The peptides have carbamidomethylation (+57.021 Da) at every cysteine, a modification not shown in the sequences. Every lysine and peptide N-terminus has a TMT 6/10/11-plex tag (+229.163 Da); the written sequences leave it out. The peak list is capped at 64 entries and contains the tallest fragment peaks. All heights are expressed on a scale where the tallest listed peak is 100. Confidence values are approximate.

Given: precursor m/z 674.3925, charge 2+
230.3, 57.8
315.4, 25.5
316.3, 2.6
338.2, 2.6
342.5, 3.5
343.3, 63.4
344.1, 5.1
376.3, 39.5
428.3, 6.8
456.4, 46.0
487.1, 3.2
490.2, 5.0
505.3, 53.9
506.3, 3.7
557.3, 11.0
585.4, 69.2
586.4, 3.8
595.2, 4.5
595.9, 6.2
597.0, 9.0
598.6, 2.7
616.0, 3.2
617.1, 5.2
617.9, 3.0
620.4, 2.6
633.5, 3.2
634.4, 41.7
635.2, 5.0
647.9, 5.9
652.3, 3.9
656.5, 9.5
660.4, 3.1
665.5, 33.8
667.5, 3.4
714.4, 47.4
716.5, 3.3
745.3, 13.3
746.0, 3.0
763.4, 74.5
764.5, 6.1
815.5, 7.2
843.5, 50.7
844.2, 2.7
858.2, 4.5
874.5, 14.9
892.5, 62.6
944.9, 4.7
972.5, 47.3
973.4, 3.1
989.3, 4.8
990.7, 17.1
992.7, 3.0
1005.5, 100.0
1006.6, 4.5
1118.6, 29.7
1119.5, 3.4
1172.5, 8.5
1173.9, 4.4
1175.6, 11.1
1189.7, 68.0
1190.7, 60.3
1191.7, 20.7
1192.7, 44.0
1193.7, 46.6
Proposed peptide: LLEEEEK - tentative; LIEEEEK - tentative
I/L variants: identical fragment masses.
Identified fragments (best match):
315.4 → a1
343.3 → b1
376.3 → y1
428.3 → a2
456.4 → b2
505.3 → y2
506.3 → y2 M+1
557.3 → a3
585.4 → b3
586.4 → b3 M+1
634.4 → y3
635.2 → y3 M+1
665.5 → p-H2O^2
714.4 → b4
763.4 → y4
764.5 → y4 M+1
815.5 → a5
843.5 → b5
874.5 → y5-H2O
892.5 → y5
972.5 → b6
973.4 → b6 M+1
1005.5 → y6
1006.6 → y6 M+1

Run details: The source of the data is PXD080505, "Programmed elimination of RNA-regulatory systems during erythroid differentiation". Species listed for the study: Homo sapiens and Mus musculus. Recorded for this sample: material: sorted blood reticulocytes; method: TMT multiplexed, SPS-MS3 with FAIMS; fraction: BPRP fraction 08. Digestion was done with trypsin. MS/MS fragmentation: CID. Fragments were measured at unit resolution, so match them within 0.5 m/z.